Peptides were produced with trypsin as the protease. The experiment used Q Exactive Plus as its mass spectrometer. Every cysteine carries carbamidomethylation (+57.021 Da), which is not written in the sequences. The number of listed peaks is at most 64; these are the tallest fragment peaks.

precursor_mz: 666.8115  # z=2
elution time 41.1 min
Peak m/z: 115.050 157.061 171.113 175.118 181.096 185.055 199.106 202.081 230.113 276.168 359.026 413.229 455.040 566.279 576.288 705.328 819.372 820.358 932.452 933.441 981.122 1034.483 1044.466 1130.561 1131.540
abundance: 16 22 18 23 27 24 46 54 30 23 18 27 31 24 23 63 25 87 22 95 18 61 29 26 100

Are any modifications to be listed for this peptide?
Yes. Present: deamidation on N6.

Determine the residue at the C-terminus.
Arginine [R].

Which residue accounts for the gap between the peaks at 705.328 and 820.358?
The peaks are 115.030 apart, matching asparagine (N) with deamidation with residue mass 115.027.

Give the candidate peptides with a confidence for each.
SNPTLN[+0.9840]EYHTR, 0.99

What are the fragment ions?
175.118 is y1; 276.168 is y2; 413.229 is y3; 576.288 is y4; 705.328 is y5; 820.358 is y6; 933.441 is y7; 1034.483 is y8; 1131.540 is y9; 566.279 is y9^2; 202.081 is b2; 185.055 is b2-NH3; 171.113 is int. PT-CO; 181.096 is int. PT-H2O; 199.106 is int. PT